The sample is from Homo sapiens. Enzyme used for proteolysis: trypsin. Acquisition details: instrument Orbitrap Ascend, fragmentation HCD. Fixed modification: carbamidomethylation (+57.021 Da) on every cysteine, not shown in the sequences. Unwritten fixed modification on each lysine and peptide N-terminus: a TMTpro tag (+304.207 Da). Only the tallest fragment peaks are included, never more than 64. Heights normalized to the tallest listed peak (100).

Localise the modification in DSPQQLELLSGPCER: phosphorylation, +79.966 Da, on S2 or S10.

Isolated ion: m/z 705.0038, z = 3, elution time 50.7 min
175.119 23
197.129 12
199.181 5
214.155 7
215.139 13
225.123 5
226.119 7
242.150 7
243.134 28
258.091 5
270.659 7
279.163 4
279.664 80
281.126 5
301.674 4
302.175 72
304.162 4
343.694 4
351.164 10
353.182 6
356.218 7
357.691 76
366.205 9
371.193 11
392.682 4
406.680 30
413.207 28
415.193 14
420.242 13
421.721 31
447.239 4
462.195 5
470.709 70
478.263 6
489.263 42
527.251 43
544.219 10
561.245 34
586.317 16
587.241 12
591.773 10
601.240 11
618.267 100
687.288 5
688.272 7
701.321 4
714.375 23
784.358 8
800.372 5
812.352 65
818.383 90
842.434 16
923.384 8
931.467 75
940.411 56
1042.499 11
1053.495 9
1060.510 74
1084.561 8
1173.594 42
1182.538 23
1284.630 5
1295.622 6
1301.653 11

Localization to S2 is in line with y7 at 818.383, y8 at 931.467 and y9 at 1060.510; localization to S10 is not. Modification site S2, peptide DS[Phospho]PQQLELLSGPCER.

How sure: very high
Fragment assignments:
  175.119 y1
  214.155 int(QL-CO)
  215.139 int(LE-CO)
  225.123 int(LE-H2O)
  226.119 int(PQ)
  242.150 int(QL)
  243.134 int(LE)
  258.091 int(PC)
  281.126 y4++
  304.162 y2
  353.182 int(QLE-H2O)
  356.218 int(LEL)
  371.193 int(QLE)
  420.242 b1
  489.263 b2-H3PO4
  544.219 y4-NH3
  561.245 y4
  586.317 b3-H3PO4
  587.241 b2
  601.240 y5-NH3
  618.267 y5
  687.288 y6-H2O
  688.272 y6-NH3
  714.375 b4-H3PO4
  784.358 a4
  800.372 y7-H2O
  812.352 b4
  818.383 y7
  842.434 b5-H3PO4
  923.384 b5-NH3
  931.467 y8
  940.411 b5
  1042.499 y9-H2O
  1053.495 b6
  1060.510 y9
  1084.561 b7-H3PO4
  1173.594 y10
  1182.538 b7
  1284.630 y11-NH3
  1295.622 b8
  1301.653 y11